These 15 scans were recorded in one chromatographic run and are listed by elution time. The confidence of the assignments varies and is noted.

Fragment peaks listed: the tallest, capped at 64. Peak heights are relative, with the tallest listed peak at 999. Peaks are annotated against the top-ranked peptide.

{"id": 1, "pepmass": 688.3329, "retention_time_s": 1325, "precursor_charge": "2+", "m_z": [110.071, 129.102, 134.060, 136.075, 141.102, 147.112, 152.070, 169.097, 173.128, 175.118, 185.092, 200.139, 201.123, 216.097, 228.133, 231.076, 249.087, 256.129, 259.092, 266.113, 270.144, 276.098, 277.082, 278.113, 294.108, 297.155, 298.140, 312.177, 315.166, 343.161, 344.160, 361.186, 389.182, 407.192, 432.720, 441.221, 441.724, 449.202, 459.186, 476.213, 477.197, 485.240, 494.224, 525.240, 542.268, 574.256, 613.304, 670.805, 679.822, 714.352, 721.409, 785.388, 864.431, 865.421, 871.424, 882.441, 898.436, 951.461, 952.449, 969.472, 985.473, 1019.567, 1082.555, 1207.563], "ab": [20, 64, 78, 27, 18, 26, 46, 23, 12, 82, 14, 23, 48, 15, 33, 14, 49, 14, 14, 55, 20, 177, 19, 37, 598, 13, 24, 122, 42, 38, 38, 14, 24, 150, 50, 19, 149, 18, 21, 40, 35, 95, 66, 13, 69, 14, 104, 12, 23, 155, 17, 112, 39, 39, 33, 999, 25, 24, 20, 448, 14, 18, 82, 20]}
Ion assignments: none
Possible sequences: no confident match

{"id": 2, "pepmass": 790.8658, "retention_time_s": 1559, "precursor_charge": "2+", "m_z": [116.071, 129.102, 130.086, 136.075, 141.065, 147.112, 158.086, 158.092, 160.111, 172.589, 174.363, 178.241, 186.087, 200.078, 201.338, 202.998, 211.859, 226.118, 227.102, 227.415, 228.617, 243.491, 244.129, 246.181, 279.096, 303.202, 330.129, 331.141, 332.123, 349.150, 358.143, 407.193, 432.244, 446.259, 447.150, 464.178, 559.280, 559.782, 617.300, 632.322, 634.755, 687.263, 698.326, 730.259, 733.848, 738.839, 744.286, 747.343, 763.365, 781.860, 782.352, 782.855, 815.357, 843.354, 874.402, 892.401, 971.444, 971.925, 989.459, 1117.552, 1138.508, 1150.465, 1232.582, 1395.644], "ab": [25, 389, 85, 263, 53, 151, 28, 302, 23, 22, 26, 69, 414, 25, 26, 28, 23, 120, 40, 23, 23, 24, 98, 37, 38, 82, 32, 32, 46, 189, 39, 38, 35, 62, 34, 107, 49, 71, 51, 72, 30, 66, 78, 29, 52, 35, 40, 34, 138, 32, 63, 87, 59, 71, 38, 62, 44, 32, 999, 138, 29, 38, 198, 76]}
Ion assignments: 147.112 (y1+ +K), 246.181 (y2+ +V), 303.202 (y3+ +G), 446.259 (y4+ +E[+14.0157]), 632.322 (y6+ +GE), 763.365 (y7+ +M), 892.401 (y8+ +E), 989.459 (y9+ +P), 1117.552 (y10+ +K), 559.280 (y10++), 1232.582 (y11+ +D), 1395.644 (y12+ +Y), 698.326 (y12++), 733.848 (y13++ +A), 186.087 (b2+ +NA), 349.150 (b3+ +Y), 464.178 (b4+ +D), 129.102 (y1-H2O+), 130.086 (y1-NH3+), 874.402 (y8-H2O+), 971.444 (y9-H2O+), 331.141 (b3-H2O+), 332.123 (b3-NH3+), 447.150 (b4-NH3+), 158.092 (a2+), 781.860 (precursor-H2O++), 782.352 (precursor-NH3++), 227.102 (PE internal), 244.129 (DK internal), 279.096 (YD internal), 330.129 (GEE[+14.0157] internal), 358.143 (PEM internal), 407.193 (YDK internal), 687.263 (PEMGEE[+14.0157] internal), 136.075 (imm Y), 782.855 (precursor-NH3++ isotope)
Possible sequences:
#1 NAYDKPEMGEE[+14.0157]GVK: 0.50
#2 NAYDKPEMGE[+14.0157]EGVK: 0.40

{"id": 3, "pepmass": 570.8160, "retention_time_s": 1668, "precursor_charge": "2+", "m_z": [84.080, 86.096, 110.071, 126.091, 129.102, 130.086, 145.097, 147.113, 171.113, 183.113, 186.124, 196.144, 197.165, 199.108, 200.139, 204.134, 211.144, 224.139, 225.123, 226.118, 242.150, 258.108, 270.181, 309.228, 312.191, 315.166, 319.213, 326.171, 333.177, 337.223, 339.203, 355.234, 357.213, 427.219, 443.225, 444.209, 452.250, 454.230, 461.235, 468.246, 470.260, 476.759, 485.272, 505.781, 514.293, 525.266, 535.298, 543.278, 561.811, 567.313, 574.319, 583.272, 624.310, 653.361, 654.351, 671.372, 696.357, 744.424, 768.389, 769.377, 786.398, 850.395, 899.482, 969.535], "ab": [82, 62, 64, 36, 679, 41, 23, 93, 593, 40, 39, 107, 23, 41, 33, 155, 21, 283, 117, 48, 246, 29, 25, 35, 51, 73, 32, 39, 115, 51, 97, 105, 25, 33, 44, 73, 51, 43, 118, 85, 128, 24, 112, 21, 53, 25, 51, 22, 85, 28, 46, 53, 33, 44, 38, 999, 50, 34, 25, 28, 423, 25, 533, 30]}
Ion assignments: 147.113 (y1+ +K), 204.134 (y2+ +G), 333.177 (y3+ +E), 461.235 (y4+ +Q), 574.319 (y5+ +L), 671.372 (y6+ +P), 786.398 (y7+ +D), 899.482 (y8+ +I), 514.293 (y9++ +K), 242.150 (b2+ +[+42.0106]-AK), 355.234 (b3+ +I), 470.260 (b4+ +D), 567.313 (b5+ +P), 129.102 (y1-H2O+), 130.086 (y1-NH3+), 186.124 (y2-H2O+), 315.166 (y3-H2O+), 443.225 (y4-H2O+), 444.209 (y4-NH3+), 653.361 (y6-H2O+), 654.351 (y6-NH3+), 768.389 (y7-H2O+), 769.377 (y7-NH3+), 505.781 (y9-NH3++), 224.139 (b2-H2O+), 225.123 (b2-NH3+), 337.223 (b3-H2O+), 452.250 (b4-H2O+), 561.811 (precursor-H2O++), 211.144 (PL internal), 258.108 (QE internal), 326.171 (IDP internal), 339.203 (PLQ internal), 357.213 (KID internal), 454.230 (DPLQ internal), 468.246 (PLQE internal), 525.266 (PLQEG internal), 84.080 (imm K-NH3), 86.096 (imm L/I)
Possible sequences:
#1 [+42.0106]-AKIDPLQEGK: 0.85
Modified residues: acetylation on the N-terminus
Molecular formula: C50H85N13O17

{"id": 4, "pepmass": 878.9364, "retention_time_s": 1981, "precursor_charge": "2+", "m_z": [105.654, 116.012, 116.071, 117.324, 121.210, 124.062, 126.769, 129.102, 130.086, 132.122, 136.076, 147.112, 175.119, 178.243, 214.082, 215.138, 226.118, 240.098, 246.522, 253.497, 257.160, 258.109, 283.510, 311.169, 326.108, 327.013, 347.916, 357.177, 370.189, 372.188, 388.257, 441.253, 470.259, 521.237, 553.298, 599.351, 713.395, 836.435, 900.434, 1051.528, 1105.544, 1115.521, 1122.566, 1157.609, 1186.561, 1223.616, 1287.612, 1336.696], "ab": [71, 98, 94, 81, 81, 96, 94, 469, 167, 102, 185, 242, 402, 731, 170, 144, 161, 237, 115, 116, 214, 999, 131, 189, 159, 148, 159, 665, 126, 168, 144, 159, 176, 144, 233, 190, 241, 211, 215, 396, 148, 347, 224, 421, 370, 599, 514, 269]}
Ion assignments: 175.119 (y1+ +R), 900.434 (y8+), 1115.521 (y10+ +SQ), 1186.561 (y11+ +A), 1287.612 (y12+ +T), 258.109 (b2+ +[+42.0106]-TN), 357.177 (b3+ +V), 470.259 (b4+ +L), 836.435 (y8-CH4SO+), 1051.528 (y10-CH4SO+), 1122.566 (y11-CH4SO+), 1223.616 (y12-CH4SO+), 1336.696 (y13-CH4SO+), 240.098 (b2-H2O+), 553.298 (b5-H2O+), 116.071 (a1+)
Possible sequences:
#1 [+42.0106]-TNVLTASQGEAIM[+15.9949]AHR: 0.35

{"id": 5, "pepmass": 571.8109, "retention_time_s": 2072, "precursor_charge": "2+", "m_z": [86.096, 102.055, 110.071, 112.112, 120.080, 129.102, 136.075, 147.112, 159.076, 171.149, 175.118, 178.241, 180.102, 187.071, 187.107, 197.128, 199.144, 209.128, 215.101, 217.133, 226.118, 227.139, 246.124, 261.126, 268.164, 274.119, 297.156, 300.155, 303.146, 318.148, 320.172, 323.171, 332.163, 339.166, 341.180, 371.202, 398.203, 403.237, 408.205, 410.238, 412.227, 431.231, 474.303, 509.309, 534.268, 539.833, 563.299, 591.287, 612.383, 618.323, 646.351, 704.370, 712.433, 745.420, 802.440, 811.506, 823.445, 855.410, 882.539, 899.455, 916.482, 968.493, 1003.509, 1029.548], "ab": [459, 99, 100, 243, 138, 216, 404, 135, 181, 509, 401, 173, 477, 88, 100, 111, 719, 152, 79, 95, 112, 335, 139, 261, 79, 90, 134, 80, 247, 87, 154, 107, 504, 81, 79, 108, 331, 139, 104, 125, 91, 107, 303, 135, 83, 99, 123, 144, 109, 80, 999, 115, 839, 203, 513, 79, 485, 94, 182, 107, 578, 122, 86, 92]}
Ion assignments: 175.118 (y1+ +R), 474.303 (y4+ +VTV), 646.351 (y6+ +GD), 745.420 (y7+ +V), 802.440 (y8+ +G), 916.482 (y9+ +N), 1003.509 (y10+ +S), 227.139 (b2+ +[+26.0157]-LS), 341.180 (b3+ +N), 398.203 (b4+ +G), 968.493 (b10+), 899.455 (y9-NH3+), 209.128 (b2-H2O+), 323.171 (b3-H2O+), 112.112 (a1+), 199.144 (a2+), 563.299 (precursor-NH3++), 187.107 (DV-CO internal), 215.101 (DV internal), 86.096 (imm L/I)
Possible sequences:
#1 [+26.0157]-LSNGVGDVTVR: 0.85
Modified residues: an acetaldehyde adduct on the N-terminus

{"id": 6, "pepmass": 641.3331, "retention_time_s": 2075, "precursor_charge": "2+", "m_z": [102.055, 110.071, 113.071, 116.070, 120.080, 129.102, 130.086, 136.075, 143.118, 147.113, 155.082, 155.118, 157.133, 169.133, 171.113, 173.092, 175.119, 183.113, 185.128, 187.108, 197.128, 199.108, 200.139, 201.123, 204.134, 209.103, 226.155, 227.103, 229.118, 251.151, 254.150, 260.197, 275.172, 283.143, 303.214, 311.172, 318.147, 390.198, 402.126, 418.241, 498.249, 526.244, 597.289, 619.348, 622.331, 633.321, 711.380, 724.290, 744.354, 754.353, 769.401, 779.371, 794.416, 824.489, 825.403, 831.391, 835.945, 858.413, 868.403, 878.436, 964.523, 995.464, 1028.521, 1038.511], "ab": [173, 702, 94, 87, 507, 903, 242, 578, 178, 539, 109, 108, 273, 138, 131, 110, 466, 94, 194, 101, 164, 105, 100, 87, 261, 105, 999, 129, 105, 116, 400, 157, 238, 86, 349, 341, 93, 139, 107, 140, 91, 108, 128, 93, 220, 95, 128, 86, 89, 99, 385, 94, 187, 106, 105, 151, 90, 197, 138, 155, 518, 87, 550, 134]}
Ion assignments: 147.113 (y1+ +K), 204.134 (y2+ +G), 275.172 (y3+ +A), 390.198 (y4+ +D), 711.380 (y7+ +AHI), 858.413 (y8+ +M[+15.9949]), 1028.521 (y10+ +GI), 254.150 (b2+ +[+26.0157]-NI), 311.172 (b3+ +G), 129.102 (y1-H2O+), 130.086 (y1-NH3+), 187.108 (y2-NH3+), 622.331 (y6-H2O+), 794.416 (y8-CH4SO+), 964.523 (y10-CH4SO+), 113.071 (a1+), 226.155 (a2+), 318.147 (GIM[+15.9949] internal), 110.071 (imm H)
Possible sequences:
#1 [+26.0157]-NIGIM[+15.9949]AHIDAGK: 0.85
Modified residues: an acetaldehyde adduct on the N-terminus and oxidation on M5
Taxon: Prevotella intermedia

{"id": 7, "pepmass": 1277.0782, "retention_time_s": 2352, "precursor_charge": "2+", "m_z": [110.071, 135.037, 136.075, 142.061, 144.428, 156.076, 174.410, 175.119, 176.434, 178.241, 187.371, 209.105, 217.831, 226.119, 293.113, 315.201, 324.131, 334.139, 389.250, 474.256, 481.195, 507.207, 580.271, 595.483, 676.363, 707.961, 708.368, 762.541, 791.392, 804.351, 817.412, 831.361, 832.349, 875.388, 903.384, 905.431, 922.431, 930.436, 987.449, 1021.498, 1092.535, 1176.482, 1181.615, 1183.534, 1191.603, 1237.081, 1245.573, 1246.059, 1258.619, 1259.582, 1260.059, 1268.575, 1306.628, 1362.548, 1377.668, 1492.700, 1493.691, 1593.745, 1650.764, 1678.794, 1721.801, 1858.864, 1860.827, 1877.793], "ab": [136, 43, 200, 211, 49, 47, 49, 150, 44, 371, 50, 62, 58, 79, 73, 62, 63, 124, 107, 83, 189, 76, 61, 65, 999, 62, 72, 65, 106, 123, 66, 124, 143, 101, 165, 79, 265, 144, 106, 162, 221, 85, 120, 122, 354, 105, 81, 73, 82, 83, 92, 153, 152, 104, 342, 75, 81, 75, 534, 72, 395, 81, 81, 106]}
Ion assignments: 175.119 (y1+ +R), 389.250 (y3+ +LT), 676.363 (y6+ +GTE), 791.392 (y7+ +D), 922.431 (y8+ +M), 1021.498 (y9+ +V), 1092.535 (y10+ +A), 1191.603 (y11+ +V), 1306.628 (y12+ +D), 1377.668 (y13+ +A), 1492.700 (y14+ +D), 1593.745 (y15+ +T), 1650.764 (y16+ +G), 903.384 (b8+), 1176.482 (b11+ +GTD), 1362.548 (b13+ +AD), 1877.793 (b18+), 875.388 (a8+), 293.113 (YE internal), 507.207 (YEVN[+0.9840] internal), 110.071 (imm H), 136.075 (imm Y), 1493.691 (y14+ isotope)
Possible sequences:
#1 ASYEVN[+0.9840]HTGTDADVAVMDGTELTR: 0.90
Modified residues: deamidation on N6
Molecular formula: C105H165N29O43S
Taxon: Prevotella intermedia

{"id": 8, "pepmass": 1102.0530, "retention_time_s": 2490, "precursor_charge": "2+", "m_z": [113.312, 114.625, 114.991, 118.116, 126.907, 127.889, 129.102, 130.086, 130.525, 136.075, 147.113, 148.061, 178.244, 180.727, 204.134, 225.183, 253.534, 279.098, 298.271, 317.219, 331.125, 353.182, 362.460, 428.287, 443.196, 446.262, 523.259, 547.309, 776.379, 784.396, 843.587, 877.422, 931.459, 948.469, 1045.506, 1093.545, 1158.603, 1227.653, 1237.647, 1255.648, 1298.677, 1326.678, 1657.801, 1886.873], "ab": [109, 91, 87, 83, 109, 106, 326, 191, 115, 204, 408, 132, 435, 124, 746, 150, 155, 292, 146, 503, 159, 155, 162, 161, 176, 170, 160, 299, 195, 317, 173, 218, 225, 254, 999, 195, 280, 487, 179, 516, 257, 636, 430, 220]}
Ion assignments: 147.113 (y1+ +K), 204.134 (y2+ +G), 317.219 (y3+ +L), 446.262 (y4+ +E), 547.309 (y5+ +T), 776.379 (y7+ +ND), 877.422 (y8+ +T), 948.469 (y9+ +A), 1158.603 (y11+ +PL), 784.396 (b8+), 931.459 (b9+ +F), 1045.506 (b10+ +N), 523.259 (b10++), 1255.648 (b12+ +PL), 1326.678 (b13+ +A), 1886.873 (b18+), 129.102 (y1-H2O+), 130.086 (y1-NH3+), 1227.653 (a12+), 1093.545 (precursor-NH3++), 331.125 (TND internal)
Possible sequences:
#1 [+42.0106]-LTAGGRGEFNPLATNDTELGK: 0.60

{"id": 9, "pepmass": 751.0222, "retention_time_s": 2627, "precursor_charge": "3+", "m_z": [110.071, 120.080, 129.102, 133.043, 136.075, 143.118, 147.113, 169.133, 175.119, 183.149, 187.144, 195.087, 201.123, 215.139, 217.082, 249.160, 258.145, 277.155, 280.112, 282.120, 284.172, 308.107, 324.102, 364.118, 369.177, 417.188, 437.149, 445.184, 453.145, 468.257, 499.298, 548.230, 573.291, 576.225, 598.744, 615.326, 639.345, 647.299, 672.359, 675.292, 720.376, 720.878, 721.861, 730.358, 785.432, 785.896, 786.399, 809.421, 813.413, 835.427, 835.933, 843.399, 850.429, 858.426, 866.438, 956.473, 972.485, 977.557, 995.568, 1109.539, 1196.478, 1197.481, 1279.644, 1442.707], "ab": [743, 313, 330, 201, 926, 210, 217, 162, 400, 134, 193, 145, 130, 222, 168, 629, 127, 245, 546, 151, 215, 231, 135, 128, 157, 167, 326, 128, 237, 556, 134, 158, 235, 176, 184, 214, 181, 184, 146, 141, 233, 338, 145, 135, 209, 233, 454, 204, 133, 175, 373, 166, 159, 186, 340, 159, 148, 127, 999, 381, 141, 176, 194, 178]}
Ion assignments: none
Possible sequences: none found

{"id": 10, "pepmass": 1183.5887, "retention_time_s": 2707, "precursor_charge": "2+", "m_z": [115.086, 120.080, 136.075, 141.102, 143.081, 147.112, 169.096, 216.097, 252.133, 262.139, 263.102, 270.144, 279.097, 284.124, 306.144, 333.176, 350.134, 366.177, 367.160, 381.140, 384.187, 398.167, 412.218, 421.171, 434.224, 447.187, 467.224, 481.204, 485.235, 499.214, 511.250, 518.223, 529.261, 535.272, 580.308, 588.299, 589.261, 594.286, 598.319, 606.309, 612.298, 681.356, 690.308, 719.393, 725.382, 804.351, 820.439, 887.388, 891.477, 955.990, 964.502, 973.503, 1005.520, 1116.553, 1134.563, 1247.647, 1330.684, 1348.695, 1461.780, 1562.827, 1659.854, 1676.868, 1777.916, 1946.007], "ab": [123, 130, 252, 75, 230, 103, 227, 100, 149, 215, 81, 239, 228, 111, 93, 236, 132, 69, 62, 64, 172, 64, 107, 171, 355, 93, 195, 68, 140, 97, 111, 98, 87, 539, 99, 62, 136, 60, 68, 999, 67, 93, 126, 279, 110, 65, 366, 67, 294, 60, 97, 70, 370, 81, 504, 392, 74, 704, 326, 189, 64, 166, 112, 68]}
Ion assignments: none
Possible sequences: unidentified

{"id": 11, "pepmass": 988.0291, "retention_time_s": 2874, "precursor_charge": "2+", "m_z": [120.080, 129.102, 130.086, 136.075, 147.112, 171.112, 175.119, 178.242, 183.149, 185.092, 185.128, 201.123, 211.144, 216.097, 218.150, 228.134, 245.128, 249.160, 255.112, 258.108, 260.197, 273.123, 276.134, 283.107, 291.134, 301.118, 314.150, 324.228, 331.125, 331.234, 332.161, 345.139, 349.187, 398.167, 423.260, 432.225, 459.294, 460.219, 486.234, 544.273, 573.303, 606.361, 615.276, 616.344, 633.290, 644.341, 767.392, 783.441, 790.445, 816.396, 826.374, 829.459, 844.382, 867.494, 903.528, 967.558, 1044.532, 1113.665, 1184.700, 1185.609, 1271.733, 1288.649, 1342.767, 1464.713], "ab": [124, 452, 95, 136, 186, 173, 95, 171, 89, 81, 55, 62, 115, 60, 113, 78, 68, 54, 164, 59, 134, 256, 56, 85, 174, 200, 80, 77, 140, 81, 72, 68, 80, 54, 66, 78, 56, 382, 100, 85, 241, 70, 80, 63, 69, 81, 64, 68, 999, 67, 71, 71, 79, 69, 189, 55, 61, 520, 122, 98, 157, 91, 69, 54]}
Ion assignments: 147.112 (y1+ +K), 218.150 (y2+ +A), 331.234 (y3+ +I), 459.294 (y4+ +Q), 606.361 (y5+ +F), 790.445 (y7+ +PS), 903.528 (y8+ +I), 1113.665 (y10+ +PI), 1184.700 (y11+ +A), 1271.733 (y12+ +S), 1342.767 (y13+ +A), 633.290 (b5+), 1185.609 (b11+), 129.102 (y1-H2O+), 130.086 (y1-NH3+), 201.123 (y2-NH3+), 301.118 (b2-H2O+), 486.234 (b4-H2O+), 615.276 (b5-H2O+), 844.382 (b8-H2O+), 291.134 (a2+), 183.149 (PI-CO internal), 185.092 (PS internal), 185.128 (IA internal), 211.144 (PI internal), 258.108 (GEA internal), 276.134 (FQ internal), 314.150 (PSF-H2O internal), 324.228 (PII internal), 332.161 (PSF internal), 345.139 (GEAS internal), 460.219 (PSFQ internal), 573.303 (PSFQI internal), 644.341 (PSFQIA internal), 120.080 (imm F)
Possible sequences:
#1 [+42.0106]-EFKGEASAPIIPSFQIAK: 0.65
#2 EFK[+42.0106]GEASAPIIPSFQIAK: 0.10

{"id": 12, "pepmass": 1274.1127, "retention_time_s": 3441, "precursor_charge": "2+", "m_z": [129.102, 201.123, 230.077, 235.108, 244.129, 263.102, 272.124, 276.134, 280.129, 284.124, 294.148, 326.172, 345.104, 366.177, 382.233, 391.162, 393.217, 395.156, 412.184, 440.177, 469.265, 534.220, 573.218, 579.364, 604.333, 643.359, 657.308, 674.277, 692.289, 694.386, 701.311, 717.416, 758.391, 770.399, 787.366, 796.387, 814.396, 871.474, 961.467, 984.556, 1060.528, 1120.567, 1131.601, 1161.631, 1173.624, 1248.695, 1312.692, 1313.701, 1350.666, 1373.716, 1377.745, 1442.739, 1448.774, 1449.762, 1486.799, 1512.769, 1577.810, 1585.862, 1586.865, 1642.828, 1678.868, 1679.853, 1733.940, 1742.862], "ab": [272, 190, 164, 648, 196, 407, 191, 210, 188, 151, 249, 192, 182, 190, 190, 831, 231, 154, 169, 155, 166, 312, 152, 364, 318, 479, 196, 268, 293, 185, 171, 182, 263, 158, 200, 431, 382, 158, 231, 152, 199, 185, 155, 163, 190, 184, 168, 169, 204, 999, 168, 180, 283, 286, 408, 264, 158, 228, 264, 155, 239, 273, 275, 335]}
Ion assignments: 294.148 (y2+ +M[+15.9949]K), 393.217 (y3+ +V), 643.359 (y5+ +HI), 758.391 (y6+ +D), 871.474 (y7+ +I), 984.556 (y8+ +L), 1312.692 (y11+ +AQE), 1512.769 (y13+ +AE), 1742.862 (y15+ +TE), 263.102 (b2+ +DF), 391.162 (b3+ +Q), 534.220 (b4+ +E[+14.0157]), 692.289 (b6+ +GT), 129.102 (y1-H2O+), 579.364 (y5-CH4SO+), 694.386 (y6-CH4SO+), 1248.695 (y11-CH4SO+), 1377.745 (y12-CH4SO+), 1448.774 (y13-CH4SO+), 1577.810 (y14-CH4SO+), 1678.868 (y15-CH4SO+), 674.277 (b6-H2O+), 787.366 (b7-H2O+), 235.108 (a2+), 272.124 (AEA internal), 366.177 (IDH internal), 1313.701 (y11+ isotope)
Possible sequences:
#1 DFQE[+14.0157]GTLTEAEAQELIDHIVM[+15.9949]K: 0.90
Modified residues: methylation on E4 and oxidation on M21
Molecular formula: C110H175N27O40S

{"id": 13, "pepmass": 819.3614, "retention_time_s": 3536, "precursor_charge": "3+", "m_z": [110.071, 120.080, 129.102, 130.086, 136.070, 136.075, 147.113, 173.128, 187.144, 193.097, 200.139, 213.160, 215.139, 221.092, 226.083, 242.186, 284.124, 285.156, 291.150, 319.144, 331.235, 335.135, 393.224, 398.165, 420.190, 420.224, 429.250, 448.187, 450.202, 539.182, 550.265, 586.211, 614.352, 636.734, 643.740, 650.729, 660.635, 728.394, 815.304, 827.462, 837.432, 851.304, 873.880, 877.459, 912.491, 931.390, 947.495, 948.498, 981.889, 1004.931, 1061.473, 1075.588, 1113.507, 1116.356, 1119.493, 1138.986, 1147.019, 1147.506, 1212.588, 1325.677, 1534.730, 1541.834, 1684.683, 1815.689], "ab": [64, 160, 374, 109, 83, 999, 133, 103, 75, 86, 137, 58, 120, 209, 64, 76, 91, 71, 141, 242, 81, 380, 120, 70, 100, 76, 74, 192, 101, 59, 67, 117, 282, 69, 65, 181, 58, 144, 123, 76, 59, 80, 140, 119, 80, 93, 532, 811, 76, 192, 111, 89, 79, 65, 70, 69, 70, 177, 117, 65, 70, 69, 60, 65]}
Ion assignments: 147.113 (y1+ +K), 331.235 (y3+ +LA), 614.352 (y6+ +PGE), 728.394 (y7+ +N), 827.462 (y8+ +V), 873.880 (y15++), 931.390 (y16++ +D), 1004.931 (y17++ +F), 1061.473 (y18++ +L), 1147.019 (y20++ +GN), 221.092 (b2+ +YG), 335.135 (b3+ +N), 129.102 (y1-H2O+), 130.086 (y1-NH3+), 200.139 (y2-H2O+), 193.097 (a2+), 284.124 (PGE internal), 285.156 (GNL internal), 398.165 (NPGE internal), 120.080 (imm F), 136.075 (imm Y)
Possible sequences:
#1 YGNLFDMYEEITDVNPGELAK with a potassium ion in place of a proton (+37.956 Da) (unlocalised): 0.90
Taxon: Prevotella intermedia

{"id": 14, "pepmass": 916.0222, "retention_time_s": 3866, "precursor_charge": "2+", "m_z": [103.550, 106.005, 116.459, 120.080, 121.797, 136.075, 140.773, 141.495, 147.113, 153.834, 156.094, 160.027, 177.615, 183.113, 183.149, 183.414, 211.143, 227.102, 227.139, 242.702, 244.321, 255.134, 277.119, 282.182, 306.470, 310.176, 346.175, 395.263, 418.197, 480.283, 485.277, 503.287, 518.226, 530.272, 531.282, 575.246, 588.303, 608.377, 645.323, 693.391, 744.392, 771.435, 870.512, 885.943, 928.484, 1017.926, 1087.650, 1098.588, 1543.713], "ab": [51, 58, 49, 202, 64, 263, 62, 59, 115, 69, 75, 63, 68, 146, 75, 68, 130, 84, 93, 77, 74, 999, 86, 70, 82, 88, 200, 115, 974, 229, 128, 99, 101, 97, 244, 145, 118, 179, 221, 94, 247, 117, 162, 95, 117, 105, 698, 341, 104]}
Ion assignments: 147.113 (y1+ +K), 480.283 (y4+ +YVA), 693.391 (y6+ +NV), 1087.650 (y10+), 255.134 (b2+ +[+26.0157]-LD), 418.197 (b3+ +Y), 531.282 (b4+ +I), 645.323 (b5+ +N), 744.392 (b6+ +V), 227.139 (a2+), 503.287 (a4+), 183.149 (PI-CO internal), 211.143 (PI internal), 395.263 (PILA internal), 608.377 (PILANV internal), 136.075 (imm Y)
Possible sequences:
#1 [+26.0157]-LDYINVPILANVYVAK: 0.90
Modified residues: an acetaldehyde adduct on the N-terminus

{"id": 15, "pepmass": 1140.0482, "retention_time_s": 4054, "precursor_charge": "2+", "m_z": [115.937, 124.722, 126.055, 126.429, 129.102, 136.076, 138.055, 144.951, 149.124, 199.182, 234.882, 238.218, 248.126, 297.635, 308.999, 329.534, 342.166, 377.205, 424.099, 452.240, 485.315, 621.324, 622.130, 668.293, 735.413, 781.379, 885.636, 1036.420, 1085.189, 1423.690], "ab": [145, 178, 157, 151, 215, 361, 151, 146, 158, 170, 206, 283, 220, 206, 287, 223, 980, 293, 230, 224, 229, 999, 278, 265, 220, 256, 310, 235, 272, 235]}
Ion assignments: 377.205 (y3+ +TEK), 621.324 (y5+ +PF), 342.166 (b3+ +[+42.0106]-ALD), 668.293 (b5+ +YY), 781.379 (b6+ +L), 129.102 (y1-H2O+), 136.076 (imm Y)
Possible sequences:
#1 [+42.0106]-ALDYYLLM[+15.9949]DAFGNIPFTEK: 0.40

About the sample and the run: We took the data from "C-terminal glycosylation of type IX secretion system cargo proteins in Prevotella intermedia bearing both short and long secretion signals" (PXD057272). The sample originates from Prevotella intermedia ATCC 25611 = DSM 20706. Sample conditions: strain: ATCC 25611; medium: brain-heart infusion and tryptic soy broth with hemin, vitamin K and cysteine; time: 24 h growth. Digestion: trypsin. Spectra from Orbitrap Fusion Lumos.